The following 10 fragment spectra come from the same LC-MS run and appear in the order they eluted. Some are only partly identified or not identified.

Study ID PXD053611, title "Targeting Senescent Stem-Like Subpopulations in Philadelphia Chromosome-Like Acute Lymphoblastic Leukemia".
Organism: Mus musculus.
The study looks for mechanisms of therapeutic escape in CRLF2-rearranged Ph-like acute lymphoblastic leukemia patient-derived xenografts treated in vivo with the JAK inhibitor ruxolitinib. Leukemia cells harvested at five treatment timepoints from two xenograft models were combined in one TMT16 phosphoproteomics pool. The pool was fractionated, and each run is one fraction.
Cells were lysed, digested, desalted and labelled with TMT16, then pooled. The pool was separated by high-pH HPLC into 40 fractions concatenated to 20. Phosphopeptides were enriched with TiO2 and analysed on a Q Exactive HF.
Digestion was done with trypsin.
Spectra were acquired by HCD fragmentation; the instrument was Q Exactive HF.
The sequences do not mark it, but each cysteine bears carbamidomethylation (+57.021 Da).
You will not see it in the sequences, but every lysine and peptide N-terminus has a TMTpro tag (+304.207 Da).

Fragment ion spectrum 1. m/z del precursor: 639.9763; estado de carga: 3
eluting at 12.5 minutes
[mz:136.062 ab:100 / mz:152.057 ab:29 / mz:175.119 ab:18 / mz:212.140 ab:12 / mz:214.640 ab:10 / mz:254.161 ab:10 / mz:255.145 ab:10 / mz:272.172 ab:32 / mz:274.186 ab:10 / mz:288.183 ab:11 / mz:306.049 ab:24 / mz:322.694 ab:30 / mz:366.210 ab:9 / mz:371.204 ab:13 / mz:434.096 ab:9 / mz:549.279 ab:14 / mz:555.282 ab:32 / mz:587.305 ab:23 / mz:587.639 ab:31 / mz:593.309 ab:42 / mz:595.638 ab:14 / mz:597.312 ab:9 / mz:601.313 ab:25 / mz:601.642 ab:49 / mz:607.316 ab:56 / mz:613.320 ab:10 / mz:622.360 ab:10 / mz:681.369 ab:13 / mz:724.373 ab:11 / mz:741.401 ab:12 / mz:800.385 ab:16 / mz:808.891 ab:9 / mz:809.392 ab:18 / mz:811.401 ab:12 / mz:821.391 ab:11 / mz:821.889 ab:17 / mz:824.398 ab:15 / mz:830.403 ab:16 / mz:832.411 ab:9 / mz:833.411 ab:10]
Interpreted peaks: 175.119 is y1; 214.640 is y3++; 254.161 is y2-H2O; 255.145 is y2-NH3; 272.172 is y2; 288.183 is b2++; 322.694 is b3-H3PO4++; 366.210 is b4-H3PO4++; 371.204 is y6++; 607.316 is p-H3PO4+++; 724.373 is y6-NH3; 741.401 is y6; 811.401 is y7-NH3
Shortlist: {"RNS(ph)SSSSSPSERPR": "more likely than not", "RNSS(ph)SSSSPSERPR": "less likely"}
The peaks do not settle the modification site.

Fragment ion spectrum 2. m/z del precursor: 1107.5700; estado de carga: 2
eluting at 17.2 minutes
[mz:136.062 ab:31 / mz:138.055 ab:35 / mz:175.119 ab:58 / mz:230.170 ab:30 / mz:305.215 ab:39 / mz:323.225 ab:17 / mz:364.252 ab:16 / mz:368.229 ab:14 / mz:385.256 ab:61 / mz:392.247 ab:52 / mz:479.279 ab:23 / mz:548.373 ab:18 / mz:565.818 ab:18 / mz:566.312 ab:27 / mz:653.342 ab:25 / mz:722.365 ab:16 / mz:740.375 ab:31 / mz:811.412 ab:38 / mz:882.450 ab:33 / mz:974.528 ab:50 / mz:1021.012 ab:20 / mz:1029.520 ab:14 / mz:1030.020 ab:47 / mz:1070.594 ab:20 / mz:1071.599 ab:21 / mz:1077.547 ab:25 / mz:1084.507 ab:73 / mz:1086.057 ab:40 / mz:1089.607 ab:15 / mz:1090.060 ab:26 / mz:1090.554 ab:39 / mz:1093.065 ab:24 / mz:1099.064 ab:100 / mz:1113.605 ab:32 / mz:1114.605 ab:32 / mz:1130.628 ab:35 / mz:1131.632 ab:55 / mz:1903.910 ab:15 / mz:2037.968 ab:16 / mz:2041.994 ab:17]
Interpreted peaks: 175.119 is y1; 305.215 is whole tag; 364.252 is a1; 368.229 is y3-NH3; 385.256 is y3; 392.247 is b1; 479.279 is b2; 566.312 is b3; 653.342 is b4; 722.365 is b5-H2O; 740.375 is b5; 811.412 is b6; 1099.064 is p-NH3++
Shortlist: {"SSSSSATSDTAASTQRPLR": "highly likely"}

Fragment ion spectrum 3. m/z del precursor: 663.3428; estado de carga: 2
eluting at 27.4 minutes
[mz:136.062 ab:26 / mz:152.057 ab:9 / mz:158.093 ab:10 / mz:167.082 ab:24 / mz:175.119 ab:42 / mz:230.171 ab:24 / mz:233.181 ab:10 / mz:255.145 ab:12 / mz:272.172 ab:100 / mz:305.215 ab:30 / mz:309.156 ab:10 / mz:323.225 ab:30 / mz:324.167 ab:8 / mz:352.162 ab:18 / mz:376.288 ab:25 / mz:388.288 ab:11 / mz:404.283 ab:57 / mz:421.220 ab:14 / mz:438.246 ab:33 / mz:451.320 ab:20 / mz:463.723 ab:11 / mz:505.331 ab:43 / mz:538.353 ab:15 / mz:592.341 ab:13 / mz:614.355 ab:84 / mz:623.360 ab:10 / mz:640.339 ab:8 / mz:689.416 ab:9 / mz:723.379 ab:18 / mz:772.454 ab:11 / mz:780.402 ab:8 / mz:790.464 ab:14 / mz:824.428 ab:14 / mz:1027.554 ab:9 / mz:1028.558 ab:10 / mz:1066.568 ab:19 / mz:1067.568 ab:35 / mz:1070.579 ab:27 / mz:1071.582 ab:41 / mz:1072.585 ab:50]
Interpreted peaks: 158.093 is y1-NH3; 175.119 is y1; 255.145 is y2-NH3; 272.172 is y2; 305.215 is whole tag; 376.288 is a1; 404.283 is b1; 438.246 is y4-H3PO4; 505.331 is b2; 614.355 is p-H3PO4++; 689.416 is b4; 723.379 is y7-H3PO4; 772.454 is b5-H2O; 790.464 is b5; 824.428 is y8-H3PO4
Shortlist: {"VTPSTPS(ph)PR": "almost certain"}

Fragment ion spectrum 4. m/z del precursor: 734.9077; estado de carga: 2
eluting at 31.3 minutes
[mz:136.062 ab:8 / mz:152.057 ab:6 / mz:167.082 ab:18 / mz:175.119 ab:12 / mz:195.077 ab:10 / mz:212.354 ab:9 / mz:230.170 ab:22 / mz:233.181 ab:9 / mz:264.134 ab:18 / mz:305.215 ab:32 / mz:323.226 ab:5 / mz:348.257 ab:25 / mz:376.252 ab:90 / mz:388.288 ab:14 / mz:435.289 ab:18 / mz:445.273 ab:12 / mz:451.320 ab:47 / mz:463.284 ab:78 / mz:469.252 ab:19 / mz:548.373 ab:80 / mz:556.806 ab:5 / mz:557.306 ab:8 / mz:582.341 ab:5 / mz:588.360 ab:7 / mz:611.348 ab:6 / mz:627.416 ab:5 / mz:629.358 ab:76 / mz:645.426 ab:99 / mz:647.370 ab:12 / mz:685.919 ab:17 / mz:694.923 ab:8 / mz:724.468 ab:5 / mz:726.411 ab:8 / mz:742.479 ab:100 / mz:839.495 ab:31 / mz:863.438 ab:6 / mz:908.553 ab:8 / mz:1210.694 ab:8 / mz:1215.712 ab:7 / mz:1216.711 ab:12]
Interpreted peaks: 305.215 is whole tag; 348.257 is a1; 376.252 is b1; 435.289 is a2; 445.273 is b2-H2O; 451.320 is y1; 463.284 is b2; 548.373 is y2; 627.416 is y3-H2O; 629.358 is b4-H3PO4; 645.426 is y3; 685.919 is p-H3PO4++; 724.468 is y4-H2O; 726.411 is b5-H3PO4; 742.479 is y4; 908.553 is y6-H3PO4
Shortlist: {"ASPS(ph)PPPK": "almost certain"}

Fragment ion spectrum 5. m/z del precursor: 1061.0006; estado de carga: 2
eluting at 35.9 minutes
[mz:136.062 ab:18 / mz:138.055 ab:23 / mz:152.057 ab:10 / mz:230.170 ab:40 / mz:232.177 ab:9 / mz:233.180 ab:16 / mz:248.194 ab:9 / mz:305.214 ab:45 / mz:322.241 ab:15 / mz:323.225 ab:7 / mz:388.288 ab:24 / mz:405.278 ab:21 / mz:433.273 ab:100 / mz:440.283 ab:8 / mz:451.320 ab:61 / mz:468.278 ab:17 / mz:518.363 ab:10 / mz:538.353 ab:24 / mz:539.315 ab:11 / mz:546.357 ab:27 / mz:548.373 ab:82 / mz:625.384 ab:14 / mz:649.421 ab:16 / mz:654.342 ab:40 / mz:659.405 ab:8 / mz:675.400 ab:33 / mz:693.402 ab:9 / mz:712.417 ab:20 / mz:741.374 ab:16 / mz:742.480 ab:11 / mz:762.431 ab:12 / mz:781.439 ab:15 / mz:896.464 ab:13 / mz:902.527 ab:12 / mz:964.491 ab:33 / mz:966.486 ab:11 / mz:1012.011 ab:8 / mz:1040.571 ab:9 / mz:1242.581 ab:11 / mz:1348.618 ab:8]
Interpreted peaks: 305.214 is whole tag; 405.278 is a1; 433.273 is b1; 451.320 is y1; 518.363 is a2; 538.353 is y2; 546.357 is b2; 625.384 is y3; 675.400 is b3; 712.417 is y4; 762.431 is b4; 781.439 is y5-H3PO4; 896.464 is y6-H3PO4; 964.491 is b6; 1012.011 is p-H3PO4++; 1242.581 is b8; 1348.618 is y10-H3PO4
Shortlist: {"QIESSDYDS(ph)SSSK": "highly likely"}

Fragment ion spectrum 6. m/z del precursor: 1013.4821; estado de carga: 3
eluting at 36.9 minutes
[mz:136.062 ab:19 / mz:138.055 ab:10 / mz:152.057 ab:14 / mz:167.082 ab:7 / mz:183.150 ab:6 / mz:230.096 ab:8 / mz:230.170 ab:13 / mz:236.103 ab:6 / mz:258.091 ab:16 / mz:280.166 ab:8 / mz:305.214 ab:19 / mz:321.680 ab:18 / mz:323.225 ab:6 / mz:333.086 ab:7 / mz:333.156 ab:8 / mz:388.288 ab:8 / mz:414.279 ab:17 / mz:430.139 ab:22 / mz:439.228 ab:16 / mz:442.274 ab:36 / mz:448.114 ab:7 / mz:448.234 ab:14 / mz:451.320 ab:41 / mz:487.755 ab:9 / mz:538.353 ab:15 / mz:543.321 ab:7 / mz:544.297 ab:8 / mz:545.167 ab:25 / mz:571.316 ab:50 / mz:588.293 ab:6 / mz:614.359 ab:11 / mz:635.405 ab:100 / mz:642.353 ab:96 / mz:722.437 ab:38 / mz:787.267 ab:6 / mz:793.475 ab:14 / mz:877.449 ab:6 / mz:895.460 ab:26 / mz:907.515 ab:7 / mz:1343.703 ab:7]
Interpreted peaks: 230.096 is int. PC-CO; 258.091 is int. PC; 305.214 is whole tag; 321.680 is b3++; 333.086 is int. CGD; 414.279 is a1; 430.139 is int. PCGD; 442.274 is b1; 448.114 is int. CGDD; 448.234 is b6-H3PO4++; 451.320 is y1; 538.353 is y2; 543.321 is a2; 545.167 is int. PCGDD; 571.316 is b2; 614.359 is a3; 635.405 is y3; 642.353 is b3; 722.437 is y4; 793.475 is y5; 895.460 is b6-H3PO4; 907.515 is y6
Shortlist: {"HEAPSS(ph)PLAGQPCGDDQNASPSK": "more likely than not", "HEAPS(ph)SPLAGQPCGDDQNASPSK": "less likely"}
The peaks do not settle the modification site.

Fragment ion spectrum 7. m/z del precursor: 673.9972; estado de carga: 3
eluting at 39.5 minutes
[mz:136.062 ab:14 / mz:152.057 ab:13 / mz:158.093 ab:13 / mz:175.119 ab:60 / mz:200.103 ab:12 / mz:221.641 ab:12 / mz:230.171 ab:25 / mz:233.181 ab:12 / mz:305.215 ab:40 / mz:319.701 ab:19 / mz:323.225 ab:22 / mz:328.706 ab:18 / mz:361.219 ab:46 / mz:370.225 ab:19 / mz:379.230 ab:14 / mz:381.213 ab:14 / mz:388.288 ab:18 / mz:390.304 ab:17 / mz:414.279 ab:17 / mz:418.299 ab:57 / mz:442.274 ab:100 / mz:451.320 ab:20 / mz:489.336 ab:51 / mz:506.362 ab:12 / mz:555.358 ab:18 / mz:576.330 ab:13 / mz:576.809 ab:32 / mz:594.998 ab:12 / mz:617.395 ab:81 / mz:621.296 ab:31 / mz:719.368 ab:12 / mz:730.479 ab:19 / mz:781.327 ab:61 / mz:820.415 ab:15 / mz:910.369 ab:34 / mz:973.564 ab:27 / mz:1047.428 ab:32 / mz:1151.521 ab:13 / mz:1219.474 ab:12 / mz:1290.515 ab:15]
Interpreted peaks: 158.093 is y1-NH3; 175.119 is y1; 200.103 is int. AQ; 305.215 is whole tag; 390.304 is a1; 418.299 is b1; 489.336 is b2; 617.395 is b3; 621.296 is y6; 730.479 is b4; 781.327 is y7; 910.369 is y8; 973.564 is b7; 1047.428 is y9; 1219.474 is y11; 1290.515 is y12
Shortlist: {"LAQIAGDHECGSSSQR": "highly likely"}

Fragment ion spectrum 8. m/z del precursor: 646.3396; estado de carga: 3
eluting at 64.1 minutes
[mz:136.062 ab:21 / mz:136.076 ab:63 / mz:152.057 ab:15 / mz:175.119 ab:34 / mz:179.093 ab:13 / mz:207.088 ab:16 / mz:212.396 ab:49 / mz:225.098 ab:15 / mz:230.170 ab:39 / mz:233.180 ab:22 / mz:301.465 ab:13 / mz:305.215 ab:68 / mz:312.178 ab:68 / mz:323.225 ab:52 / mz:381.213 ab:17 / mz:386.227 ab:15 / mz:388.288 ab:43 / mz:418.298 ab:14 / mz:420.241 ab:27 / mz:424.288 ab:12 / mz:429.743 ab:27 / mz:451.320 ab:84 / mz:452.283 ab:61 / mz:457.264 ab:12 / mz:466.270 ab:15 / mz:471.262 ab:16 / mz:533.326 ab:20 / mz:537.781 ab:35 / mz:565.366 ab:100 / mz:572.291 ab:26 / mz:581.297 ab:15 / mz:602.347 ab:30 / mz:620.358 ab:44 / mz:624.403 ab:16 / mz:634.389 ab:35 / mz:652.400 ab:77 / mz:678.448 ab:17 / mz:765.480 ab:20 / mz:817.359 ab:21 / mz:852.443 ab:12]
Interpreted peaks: 305.215 is whole tag; 386.227 is b4-H2O++; 424.288 is a1; 429.743 is b5-H3PO4++; 451.320 is y1; 452.283 is b1; 537.781 is b7-H3PO4++; 565.366 is b2; 581.297 is b8-H3PO4++; 624.403 is a3; 634.389 is b3-H2O; 652.400 is b3; 678.448 is y3; 765.480 is y4
Shortlist: {"FLSHS(ph)TDSLNK": "about even", "FLS(ph)HSTDSLNK": "about even"}
The peaks do not settle the modification site.

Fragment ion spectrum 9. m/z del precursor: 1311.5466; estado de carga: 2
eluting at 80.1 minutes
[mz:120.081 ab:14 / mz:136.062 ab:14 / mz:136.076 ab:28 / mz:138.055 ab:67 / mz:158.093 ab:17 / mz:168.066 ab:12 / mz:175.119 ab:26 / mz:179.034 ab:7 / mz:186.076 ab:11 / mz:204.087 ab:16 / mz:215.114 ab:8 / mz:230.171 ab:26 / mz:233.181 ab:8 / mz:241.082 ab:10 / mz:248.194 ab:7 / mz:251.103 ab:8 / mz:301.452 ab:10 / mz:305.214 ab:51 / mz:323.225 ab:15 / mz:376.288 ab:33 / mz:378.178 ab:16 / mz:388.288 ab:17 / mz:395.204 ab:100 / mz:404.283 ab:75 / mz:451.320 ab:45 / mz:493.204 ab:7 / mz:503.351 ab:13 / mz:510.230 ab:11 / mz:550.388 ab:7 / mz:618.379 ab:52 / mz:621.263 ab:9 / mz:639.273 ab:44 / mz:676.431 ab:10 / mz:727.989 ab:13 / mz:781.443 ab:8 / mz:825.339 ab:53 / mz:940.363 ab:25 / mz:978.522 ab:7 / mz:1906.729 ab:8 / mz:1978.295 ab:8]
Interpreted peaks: 120.081 is F immonium; 136.076 is Y immonium; 158.093 is y1-NH3; 175.119 is y1; 215.114 is y2-NH3; 305.214 is whole tag; 376.288 is a1; 378.178 is y3-NH3; 395.204 is y3; 404.283 is b1; 493.204 is y4-NH3; 503.351 is b2; 510.230 is y4; 618.379 is b3; 621.263 is y5-H2O; 639.273 is y5; 781.443 is b4; 825.339 is y7; 940.363 is y8; 978.522 is b6-H3PO4; 1906.729 is y16-H3PO4
Shortlist: {"VVDYS(ph)QFQESDDADEDYGR": "more likely than not", "VVDYSQFQES(ph)DDADEDYGR": "less likely"}
The peaks do not settle the modification site.

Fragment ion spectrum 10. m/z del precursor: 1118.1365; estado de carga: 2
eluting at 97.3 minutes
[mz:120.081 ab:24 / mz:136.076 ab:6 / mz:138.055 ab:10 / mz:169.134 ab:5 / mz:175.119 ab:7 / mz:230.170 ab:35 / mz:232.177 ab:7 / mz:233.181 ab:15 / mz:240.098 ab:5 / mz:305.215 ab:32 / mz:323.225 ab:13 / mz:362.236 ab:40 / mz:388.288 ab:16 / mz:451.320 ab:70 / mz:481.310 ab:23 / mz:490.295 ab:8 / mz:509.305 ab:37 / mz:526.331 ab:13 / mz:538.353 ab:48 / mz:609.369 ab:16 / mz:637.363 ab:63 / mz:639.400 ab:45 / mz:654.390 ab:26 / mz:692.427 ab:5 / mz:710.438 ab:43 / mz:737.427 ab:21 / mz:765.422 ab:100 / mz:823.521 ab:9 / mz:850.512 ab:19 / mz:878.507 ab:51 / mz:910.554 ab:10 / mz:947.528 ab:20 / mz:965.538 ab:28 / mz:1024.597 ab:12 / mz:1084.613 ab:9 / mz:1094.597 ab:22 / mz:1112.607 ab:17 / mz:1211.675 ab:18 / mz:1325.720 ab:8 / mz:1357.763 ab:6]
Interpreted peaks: 120.081 is F immonium; 305.215 is whole tag; 362.236 is b1; 451.320 is y1; 481.310 is a2; 509.305 is b2; 538.353 is y2; 609.369 is a3; 637.363 is b3; 639.400 is y3; 692.427 is y4-H2O; 710.438 is y4; 737.427 is a4; 765.422 is b4; 823.521 is y5; 850.512 is a5; 878.507 is b5; 910.554 is y6; 947.528 is b6-H2O; 965.538 is b6; 1024.597 is y7; 1084.613 is a7; 1094.597 is b7-H2O; 1112.607 is b7; 1211.675 is b8; 1325.720 is b9; 1357.763 is y10
Shortlist: {"GFQQISFVNSIATSK": "almost certain"}